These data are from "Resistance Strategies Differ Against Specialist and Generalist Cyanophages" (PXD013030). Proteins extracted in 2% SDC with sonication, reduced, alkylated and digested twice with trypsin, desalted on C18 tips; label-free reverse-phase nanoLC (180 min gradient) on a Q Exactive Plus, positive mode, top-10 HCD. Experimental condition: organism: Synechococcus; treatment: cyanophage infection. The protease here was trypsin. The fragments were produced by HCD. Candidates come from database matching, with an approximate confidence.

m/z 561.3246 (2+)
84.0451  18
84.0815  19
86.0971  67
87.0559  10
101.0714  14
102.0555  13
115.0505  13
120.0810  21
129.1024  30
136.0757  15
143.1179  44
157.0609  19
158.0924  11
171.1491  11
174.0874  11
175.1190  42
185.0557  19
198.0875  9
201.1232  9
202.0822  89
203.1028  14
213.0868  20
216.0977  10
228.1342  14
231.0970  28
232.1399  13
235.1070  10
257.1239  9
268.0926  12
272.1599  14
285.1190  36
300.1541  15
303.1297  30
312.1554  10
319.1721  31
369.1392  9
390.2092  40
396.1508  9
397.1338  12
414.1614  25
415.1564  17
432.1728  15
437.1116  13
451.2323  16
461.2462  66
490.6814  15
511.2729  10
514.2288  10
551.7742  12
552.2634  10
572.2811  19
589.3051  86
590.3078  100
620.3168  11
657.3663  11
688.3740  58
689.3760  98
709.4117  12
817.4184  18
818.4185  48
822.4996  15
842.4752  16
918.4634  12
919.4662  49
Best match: unknown
Neutral mass: 1120.635 Da